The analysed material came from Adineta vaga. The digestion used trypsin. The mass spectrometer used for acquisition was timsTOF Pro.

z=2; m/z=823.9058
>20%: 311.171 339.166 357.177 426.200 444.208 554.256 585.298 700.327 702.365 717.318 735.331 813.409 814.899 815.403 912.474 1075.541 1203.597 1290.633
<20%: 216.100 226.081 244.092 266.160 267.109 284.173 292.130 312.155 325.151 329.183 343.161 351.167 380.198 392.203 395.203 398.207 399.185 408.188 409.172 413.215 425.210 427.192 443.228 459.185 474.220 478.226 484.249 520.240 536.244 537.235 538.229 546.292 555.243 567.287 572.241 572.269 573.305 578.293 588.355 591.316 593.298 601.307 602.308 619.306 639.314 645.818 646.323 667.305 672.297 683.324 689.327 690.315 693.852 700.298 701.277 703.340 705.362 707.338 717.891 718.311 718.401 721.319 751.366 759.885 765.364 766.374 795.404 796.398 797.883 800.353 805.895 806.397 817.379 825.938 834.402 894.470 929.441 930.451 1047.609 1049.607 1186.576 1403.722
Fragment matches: 284.17 y2, 413.22 y3, 484.25 y4, 585.30 y5, 700.33 y6, 813.41 y7, 912.47 y8, 1075.54 y9, 1203.60 y10, 602.31 y10++, 1290.63 y11, 645.82 y11++, 1403.72 y12, 702.37 y12++, 244.09 b2, 357.18 b3, 444.21 b4, 572.27 b5, 735.33 b6, 834.40 b7, 266.16 y2-H2O, 395.20 y3-H2O, 567.29 y5-H2O, 795.40 y7-H2O, 398.21 y7-H2O++, 894.47 y8-H2O, 1186.58 y10-NH3, 593.30 y10-H2O++, 693.85 y12-NH3++, 226.08 b2-H2O, 339.17 b3-H2O, 426.20 b4-H2O, 554.26 b5-H2O, 555.24 b5-NH3, 717.32 b6-H2O, 718.31 b6-NH3, 817.38 b7-NH3, 930.45 b8-NH3, 216.10 a2, 329.18 a3, 707.34 a6, 814.90 parent-H2O++, 267.11 internal-EH, 292.13 internal-QY, 443.23 internal-NLSQ, 478.23 internal-SQYV, 646.32 y11++ isotope, 815.40 parent-H2O++ isotope
Hits:
1) ENLSQYVIDTAEHK [99%]
Chemical formula: C71H111N19O26 | Theoretical neutral mass: 1645.7948 Da | Error: +1.4 ppm | Intensity explained: 77% | Cleavages seen: 11 of 13 | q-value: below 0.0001 | Neutral mass: 1645.797 Da